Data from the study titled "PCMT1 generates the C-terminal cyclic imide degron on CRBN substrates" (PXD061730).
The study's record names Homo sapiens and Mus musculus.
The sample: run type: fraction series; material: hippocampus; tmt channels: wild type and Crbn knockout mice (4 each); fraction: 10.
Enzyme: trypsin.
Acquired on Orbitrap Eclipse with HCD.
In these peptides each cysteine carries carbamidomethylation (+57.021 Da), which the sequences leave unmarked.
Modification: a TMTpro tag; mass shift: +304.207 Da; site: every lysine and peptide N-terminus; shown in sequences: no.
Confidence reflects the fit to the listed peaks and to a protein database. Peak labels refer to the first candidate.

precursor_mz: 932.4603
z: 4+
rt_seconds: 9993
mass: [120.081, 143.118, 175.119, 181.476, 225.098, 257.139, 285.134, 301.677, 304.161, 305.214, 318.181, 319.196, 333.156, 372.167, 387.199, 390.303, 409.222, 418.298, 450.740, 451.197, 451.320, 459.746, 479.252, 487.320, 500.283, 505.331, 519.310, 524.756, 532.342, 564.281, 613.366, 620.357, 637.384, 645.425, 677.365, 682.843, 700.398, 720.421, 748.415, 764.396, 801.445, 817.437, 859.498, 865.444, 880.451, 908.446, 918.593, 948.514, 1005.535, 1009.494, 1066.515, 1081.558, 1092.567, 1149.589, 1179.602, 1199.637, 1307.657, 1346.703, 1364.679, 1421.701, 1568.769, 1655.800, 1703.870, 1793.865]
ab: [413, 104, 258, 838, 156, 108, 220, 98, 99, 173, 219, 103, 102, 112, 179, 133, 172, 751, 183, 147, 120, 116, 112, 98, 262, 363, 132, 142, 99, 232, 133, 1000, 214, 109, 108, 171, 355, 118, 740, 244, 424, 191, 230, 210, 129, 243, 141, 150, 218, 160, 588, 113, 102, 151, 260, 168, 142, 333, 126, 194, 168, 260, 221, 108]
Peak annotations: 175.119 y1 +R; 304.161 y2 +E; 451.197 y3 +M[Oxidation]; 564.281 y4 +L; 677.365 y5 +L; 764.396 y6 +S; 865.444 y7 +T; 418.298 b1 +L; 505.331 b2 +S; 620.357 b3 +D; 748.415 b4 +Q; 908.446 b5 +C; 1009.494 b6 +T; 1066.515 b7 +G; 1179.602 b8 +L; 1307.657 b9 +Q; 1364.679 b10 +G; 387.199 y3-64; 500.283 y4-64; 613.366 y5-64; 700.398 y6-64; 801.445 y7-64; 948.514 y8-64; 1005.535 y9-64; 1092.567 y10-64; 1149.589 y11-64; 1421.701 y15-64; 1568.769 y16-64; 1655.800 y17-64; 487.320 b2-18; 390.303 a1; 720.421 a4; 880.451 a5; 225.098 HS internal; 257.139 FH-28 internal; 285.134 FH internal; 318.181 GFL internal; 333.156 QGF internal; 372.167 FHS internal; 120.081 F immonium; 305.214 intact tag
Possible sequences:
1. LSDQCTGLQGFLVFHSFGGGTGSGFTSLLM[Oxidation]ER (0.99)
Elemental formula: C158[13C]7H253N41[15N]2O51S2; Bonds covered: 17 of 31; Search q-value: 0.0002; Protein: Tubulin alpha-4A chain (TUBA4A, P68366); Position in protein: 125-156; Precursor neutral mass: 3725.812 Da; Order taken from the database: F11-F25